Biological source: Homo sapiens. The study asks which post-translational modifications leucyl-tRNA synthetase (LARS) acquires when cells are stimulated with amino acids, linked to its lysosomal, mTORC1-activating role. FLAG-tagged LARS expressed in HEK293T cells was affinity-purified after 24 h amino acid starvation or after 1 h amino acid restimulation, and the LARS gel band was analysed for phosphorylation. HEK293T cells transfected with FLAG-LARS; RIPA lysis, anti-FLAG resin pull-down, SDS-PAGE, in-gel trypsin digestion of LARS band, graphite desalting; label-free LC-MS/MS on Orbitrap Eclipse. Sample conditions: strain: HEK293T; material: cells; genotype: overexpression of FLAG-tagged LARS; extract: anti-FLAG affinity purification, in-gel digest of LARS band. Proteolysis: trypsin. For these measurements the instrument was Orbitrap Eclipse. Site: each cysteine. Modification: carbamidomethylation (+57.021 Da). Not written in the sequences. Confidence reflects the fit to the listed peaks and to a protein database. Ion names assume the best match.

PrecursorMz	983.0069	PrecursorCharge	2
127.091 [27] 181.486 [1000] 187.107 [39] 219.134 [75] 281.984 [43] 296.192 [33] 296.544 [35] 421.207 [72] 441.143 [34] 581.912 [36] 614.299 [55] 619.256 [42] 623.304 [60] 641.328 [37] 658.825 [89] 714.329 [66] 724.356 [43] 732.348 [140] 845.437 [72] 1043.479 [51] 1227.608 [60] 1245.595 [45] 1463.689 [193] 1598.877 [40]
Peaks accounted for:
y2: 219.134
b4: 421.207
b7: 732.348
b8: 845.437
b12-H2O: 1245.595
b14: 1463.689
First choice: VGYTPDVLTDTTAELAVSL
Match confidence: fairly high
Not ruled out: nothing close
Modified residues: none
Elemental formula: C87H141N19O32
Calculated monoisotopic mass: 1963.9990 Da
Explained intensity: 25%
Bonds covered: 5 of 18
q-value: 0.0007
Protein match: Glyoxylate reductase/hydroxypyruvate reductase (GRHPR, Q9UBQ7)
Stretches of unproven order: V1-T4, P5-V7, T9-E14, L15-V17, S18-L19